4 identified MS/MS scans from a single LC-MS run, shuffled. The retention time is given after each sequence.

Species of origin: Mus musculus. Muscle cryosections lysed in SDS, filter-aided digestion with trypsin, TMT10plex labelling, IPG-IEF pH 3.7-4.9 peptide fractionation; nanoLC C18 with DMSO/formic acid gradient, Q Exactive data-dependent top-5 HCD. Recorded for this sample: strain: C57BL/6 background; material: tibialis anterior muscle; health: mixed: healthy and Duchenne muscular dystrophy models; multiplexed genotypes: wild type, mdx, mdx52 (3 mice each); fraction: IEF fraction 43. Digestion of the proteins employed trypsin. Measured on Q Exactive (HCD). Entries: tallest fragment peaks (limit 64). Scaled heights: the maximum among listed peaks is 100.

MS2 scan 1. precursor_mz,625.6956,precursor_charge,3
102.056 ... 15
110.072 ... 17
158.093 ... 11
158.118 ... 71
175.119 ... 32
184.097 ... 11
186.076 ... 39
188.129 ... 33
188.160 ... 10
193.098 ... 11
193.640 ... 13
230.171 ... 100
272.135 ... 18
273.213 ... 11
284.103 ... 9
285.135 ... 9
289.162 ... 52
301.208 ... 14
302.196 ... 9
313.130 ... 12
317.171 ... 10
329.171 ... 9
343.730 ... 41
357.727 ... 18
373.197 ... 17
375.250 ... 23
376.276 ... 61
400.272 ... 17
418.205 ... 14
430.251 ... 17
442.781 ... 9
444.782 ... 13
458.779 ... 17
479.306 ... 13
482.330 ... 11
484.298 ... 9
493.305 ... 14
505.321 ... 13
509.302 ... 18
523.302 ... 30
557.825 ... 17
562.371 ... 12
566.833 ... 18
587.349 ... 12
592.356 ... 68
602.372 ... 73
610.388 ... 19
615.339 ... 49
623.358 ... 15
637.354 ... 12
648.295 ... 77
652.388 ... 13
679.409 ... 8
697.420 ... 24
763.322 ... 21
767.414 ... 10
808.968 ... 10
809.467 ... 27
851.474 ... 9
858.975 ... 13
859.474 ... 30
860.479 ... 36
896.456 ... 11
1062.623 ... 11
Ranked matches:
* [TMT6plex]-AEK[TMT6plex]EEK[Succinyl]PEK[TMT6plex] (90%)
Fragment annotation: 376.276 y1; 505.321 y2; 602.372 y3; 301.208 b1; 430.251 b2; 458.779 b4++; 523.302 b5++; 637.354 b6++; 273.213 a1; 102.056 immonium E; 230.171 intact tag
Recorded at 23.7 min

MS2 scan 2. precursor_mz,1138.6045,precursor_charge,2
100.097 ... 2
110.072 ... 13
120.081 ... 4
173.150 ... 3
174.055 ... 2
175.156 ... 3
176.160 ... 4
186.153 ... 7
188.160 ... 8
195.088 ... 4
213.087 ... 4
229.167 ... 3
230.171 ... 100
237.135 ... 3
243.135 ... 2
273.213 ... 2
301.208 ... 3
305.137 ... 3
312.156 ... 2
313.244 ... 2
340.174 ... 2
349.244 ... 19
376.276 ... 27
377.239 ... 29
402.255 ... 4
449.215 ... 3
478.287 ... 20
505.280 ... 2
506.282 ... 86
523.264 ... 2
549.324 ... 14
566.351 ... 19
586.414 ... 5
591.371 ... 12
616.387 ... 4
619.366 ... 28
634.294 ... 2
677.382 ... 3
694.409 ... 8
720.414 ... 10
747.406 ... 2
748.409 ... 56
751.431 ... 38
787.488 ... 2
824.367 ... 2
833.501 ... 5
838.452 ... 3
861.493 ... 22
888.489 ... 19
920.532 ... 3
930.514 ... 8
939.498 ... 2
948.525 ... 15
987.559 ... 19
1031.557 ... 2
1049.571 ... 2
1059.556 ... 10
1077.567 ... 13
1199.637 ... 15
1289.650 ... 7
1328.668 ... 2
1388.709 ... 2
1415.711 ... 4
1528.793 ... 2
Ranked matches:
* [TMT6plex]-FEIELSEPDVHGQW[Trp->Kynurenin]K[TMT6plex] (90%)
Fragment annotation: 376.276 y1; 566.351 y2; 694.409 y3; 751.431 y4; 888.489 y5; 987.559 y6; 1199.637 y8; 1415.711 y10; 1528.793 y11; 377.239 b1; 506.282 b2; 619.366 b3; 748.409 b4; 861.493 b5; 948.525 b6; 1077.567 b7; 1289.650 b9; 1388.709 b10; 549.324 y2-NH3; 677.382 y3-NH3; 930.514 b6-H2O; 1059.556 b7-H2O; 349.244 a1; 478.287 a2; 591.371 a3; 720.414 a4; 833.501 a5; 920.532 a6; 1049.571 a7; 195.088 int(HG); 213.087 int(PD); 237.135 int(VH); 243.135 int(EI); 312.156 int(PDV); 449.215 int(PDVH); 634.294 int(PDVHGQ); 110.072 immonium H; 120.081 immonium F; 230.171 intact tag
Recorded at 49.9 min

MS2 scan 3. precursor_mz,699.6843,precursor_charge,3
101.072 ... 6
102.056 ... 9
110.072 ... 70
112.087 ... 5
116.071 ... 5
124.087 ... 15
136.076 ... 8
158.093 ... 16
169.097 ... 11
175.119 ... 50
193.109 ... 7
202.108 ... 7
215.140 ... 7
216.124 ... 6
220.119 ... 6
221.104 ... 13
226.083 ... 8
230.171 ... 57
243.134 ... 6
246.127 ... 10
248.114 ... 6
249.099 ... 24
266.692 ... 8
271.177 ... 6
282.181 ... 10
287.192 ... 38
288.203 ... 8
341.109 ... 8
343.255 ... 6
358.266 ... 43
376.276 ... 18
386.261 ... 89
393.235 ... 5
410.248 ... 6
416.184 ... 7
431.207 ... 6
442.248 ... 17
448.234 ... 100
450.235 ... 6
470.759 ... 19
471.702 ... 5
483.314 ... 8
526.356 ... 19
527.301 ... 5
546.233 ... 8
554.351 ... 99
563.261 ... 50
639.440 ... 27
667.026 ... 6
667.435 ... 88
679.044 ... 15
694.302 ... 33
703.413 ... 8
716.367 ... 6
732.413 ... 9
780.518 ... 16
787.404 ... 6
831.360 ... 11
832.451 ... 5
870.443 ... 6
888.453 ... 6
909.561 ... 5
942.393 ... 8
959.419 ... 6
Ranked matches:
* [TMT6plex]-GVPALIENDQHMN[Deamidated]C[Carbamidomethyl]IR (99%)
Fragment annotation: 175.119 y1; 288.203 y2; 448.234 y3; 563.261 y4; 694.302 y5; 831.360 y6; 416.184 y6++; 959.419 y7; 287.192 b1; 386.261 b2; 483.314 b3; 554.351 b4; 667.435 b5; 780.518 b6; 909.561 b7; 158.093 y1-NH3; 271.177 y2-NH3; 431.207 y3-NH3; 546.233 y4-NH3; 942.393 y7-NH3; 471.702 y7-NH3++; 358.266 a2; 526.356 a4; 639.440 a5; 169.097 int(PA); 215.140 int(IE-CO); 243.134 int(IE); 282.181 int(PAL); 101.072 immonium Q; 102.056 immonium E; 110.072 immonium H; 112.087 immonium R-NH3; 230.171 intact tag
Recorded at 42.2 min

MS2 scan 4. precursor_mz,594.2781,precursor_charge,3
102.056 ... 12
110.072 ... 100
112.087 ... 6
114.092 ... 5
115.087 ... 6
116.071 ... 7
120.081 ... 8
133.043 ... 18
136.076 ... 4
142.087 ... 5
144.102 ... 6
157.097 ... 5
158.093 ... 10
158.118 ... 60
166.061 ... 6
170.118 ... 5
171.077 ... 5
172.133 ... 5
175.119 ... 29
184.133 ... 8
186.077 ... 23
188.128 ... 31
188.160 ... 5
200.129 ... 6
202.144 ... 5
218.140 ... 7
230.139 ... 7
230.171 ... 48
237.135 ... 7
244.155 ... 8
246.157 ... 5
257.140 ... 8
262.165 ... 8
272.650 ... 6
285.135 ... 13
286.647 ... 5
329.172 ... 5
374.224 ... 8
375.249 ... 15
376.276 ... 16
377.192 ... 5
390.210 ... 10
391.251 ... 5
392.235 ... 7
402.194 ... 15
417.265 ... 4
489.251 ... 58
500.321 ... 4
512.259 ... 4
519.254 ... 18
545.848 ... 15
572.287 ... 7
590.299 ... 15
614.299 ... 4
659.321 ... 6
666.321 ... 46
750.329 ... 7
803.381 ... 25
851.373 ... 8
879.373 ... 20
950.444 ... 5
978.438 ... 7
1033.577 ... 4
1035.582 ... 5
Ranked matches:
* [TMT6plex]-GSN[Deamidated]TC[Carbamidomethyl]EVHFENTR (99%)
Fragment annotation: 175.119 y1; 390.210 y3; 519.254 y4; 666.321 y5; 803.381 y6; 402.194 y6++; 374.224 b2; 489.251 b3; 590.299 b4; 750.329 b5; 879.373 b6; 978.438 b7; 158.093 y1-NH3; 572.287 b4-H2O; 851.373 a6; 950.444 a7; 237.135 int(VH); 257.140 int(HF-CO); 285.135 int(HF); 102.056 immonium E; 110.072 immonium H; 112.087 immonium R-NH3; 120.081 immonium F; 133.043 immonium C(cam); 230.171 intact tag
Recorded at 25.0 min